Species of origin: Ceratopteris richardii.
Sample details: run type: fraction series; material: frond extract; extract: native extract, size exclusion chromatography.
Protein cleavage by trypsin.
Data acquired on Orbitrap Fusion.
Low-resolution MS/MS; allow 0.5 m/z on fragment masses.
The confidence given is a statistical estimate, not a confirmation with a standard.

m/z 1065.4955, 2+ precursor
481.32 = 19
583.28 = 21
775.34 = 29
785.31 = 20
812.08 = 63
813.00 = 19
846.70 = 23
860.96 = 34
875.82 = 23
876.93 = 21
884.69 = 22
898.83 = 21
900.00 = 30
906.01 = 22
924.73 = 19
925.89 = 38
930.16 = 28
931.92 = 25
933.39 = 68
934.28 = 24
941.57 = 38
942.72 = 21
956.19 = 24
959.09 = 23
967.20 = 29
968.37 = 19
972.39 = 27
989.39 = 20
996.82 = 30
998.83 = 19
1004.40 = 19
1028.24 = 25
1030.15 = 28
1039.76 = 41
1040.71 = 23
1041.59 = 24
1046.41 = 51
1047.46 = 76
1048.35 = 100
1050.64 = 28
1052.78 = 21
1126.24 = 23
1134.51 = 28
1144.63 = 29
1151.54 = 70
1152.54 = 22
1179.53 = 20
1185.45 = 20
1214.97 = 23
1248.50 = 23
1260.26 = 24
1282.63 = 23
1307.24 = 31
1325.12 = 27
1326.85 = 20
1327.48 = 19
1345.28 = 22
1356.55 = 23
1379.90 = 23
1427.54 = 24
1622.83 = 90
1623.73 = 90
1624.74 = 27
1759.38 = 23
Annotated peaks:
* 775.34 = y(7)
* 933.39 = y(9)
* 1004.40 = y(10)
* 1151.54 = y(11)
* 1622.83 = y(16)
* 812.08 = y(16)++
* 1134.51 = y(11)-NH3
* 1179.53 = b(11)-H2O
* 934.28 = y(9) iso1
* 1152.54 = y(11) iso1
* 1623.73 = y(16) iso1
Best match: TYGWPSSTVFASAPVSDSDR - 0.90
Modifications: none
Formula: C94H136N24O33
Monoisotopic mass: 2128.9702 Da
Mass error: +2.9 ppm
Bonds covered: 5 of 19
Protein's organism: Ceratopteris richardii